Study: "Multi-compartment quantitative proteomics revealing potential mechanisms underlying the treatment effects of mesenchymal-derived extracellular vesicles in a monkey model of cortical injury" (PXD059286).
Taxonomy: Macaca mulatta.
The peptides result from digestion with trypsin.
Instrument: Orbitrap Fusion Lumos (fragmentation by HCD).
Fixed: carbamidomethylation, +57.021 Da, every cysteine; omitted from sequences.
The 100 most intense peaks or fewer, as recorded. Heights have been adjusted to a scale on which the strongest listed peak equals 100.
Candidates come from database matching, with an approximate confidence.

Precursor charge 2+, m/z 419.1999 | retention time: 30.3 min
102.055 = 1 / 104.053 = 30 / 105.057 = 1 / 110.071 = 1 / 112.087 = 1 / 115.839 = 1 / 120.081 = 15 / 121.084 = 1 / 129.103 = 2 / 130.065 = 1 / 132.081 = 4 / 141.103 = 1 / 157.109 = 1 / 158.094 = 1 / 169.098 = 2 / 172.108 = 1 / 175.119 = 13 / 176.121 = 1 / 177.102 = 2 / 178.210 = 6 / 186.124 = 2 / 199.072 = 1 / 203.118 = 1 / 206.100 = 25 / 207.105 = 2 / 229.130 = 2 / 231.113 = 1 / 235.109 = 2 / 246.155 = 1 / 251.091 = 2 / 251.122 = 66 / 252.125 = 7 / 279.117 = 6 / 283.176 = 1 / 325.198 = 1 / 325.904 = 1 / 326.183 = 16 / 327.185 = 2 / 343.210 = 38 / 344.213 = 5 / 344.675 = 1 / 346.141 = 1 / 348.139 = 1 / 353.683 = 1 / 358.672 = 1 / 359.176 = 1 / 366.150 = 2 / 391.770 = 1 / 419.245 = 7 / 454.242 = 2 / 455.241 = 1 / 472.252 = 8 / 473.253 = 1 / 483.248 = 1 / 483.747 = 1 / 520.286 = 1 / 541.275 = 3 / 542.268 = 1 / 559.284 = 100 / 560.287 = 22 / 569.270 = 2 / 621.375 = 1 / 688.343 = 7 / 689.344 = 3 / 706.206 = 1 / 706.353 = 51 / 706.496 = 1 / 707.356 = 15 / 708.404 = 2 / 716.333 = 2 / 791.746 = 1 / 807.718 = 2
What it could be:
1. MFSEPAR | 99%
Modifications: none; Theoretical neutral mass: 836.3851 Da; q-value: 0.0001; Source protein: Plasminogen (PLG, P12545); Neutral mass: 836.385 Da; Order taken from the database: none
Explained peaks: 102.055 [imm. E] | 104.053 [imm. M] | 105.057 [imm. M isotope] | 112.087 [imm. R-NH3] | 120.081 [imm. F] | 121.084 [imm. F isotope] | 141.103 [internal PA-CO] | 157.109 [y1-H2O] | 158.094 [y1-NH3] | 169.098 [internal PA] | 175.119 [y1] | 176.121 [y1 isotope] | 229.130 [y2-NH3] | 235.109 [internal FS] | 246.155 [y2] | 251.122 [a2] | 252.125 [a2 isotope] | 279.117 [b2] | 325.198 [y3-H2O] | 326.183 [y3-NH3] | 327.185 [y3-NH3 isotope] | 343.210 [y3] | 344.213 [y3 isotope] | 344.675 [y6-H2O^2+] | 348.139 [b3-H2O] | 353.683 [y6^2+] | 366.150 [b3] | 454.242 [y4-H2O] | 455.241 [y4-H2O isotope] | 472.252 [y4] | 473.253 [y4 isotope] | 541.275 [y5-H2O] | 559.284 [y5] | 560.287 [y5 isotope] | 688.343 [y6-H2O] | 689.344 [y6-H2O isotope] | 706.353 [y6] | 707.356 [y6 isotope]